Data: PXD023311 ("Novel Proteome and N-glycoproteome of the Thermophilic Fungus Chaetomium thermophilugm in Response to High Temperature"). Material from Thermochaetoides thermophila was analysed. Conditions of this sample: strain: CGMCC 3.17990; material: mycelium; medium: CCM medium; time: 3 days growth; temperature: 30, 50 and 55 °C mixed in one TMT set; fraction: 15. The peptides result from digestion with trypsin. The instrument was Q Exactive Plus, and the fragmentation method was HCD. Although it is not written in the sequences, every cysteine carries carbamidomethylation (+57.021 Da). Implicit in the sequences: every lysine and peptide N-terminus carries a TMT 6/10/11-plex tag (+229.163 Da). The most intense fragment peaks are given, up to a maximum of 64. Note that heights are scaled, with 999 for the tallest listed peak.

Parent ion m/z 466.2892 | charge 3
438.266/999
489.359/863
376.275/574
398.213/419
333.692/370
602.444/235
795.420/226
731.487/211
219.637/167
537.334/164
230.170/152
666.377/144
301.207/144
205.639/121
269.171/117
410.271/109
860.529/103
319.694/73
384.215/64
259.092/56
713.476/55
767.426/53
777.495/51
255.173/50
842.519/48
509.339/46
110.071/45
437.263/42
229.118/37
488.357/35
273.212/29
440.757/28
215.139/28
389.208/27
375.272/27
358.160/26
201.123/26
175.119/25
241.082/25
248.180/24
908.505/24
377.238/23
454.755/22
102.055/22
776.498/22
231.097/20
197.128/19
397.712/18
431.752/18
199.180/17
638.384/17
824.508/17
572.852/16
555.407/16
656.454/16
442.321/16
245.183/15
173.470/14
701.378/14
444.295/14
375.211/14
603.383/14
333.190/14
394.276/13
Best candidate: AHVEEILK
Posterior probability: 0.99
Modified residues: only the fixed ones; Theoretical neutral mass: 1395.8491 Da; Share of listed intensity explained: 87%; Cleavages seen: 7 of 7; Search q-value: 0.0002; Protein's organism: Chaetomium thermophilum; Observed mass: 1395.846 Da
Fragment matches: b2 438.266; y2 489.359; y1 376.275; b5^2 398.213; b4^2 333.692; y3 602.444; b5 795.420; y4 731.487; b2^2 219.637; b3 537.334; cleaved tag 230.170; b4 666.377; b1 301.207; b3^2 269.171; a2 410.271; y5 860.529; int EE 259.092; y4-18 713.476; a5 767.426; y5-18 842.519; a3 509.339; Imm-H 110.071; int VE 229.118; a1 273.212; b5-18^2 389.208; int VEE 358.160; int VE-28 201.123; int EE-18 241.082; b6 908.505; b6^2 454.755; Imm-E 102.055; int EE-28 231.097; a4 638.384; y2^2 245.183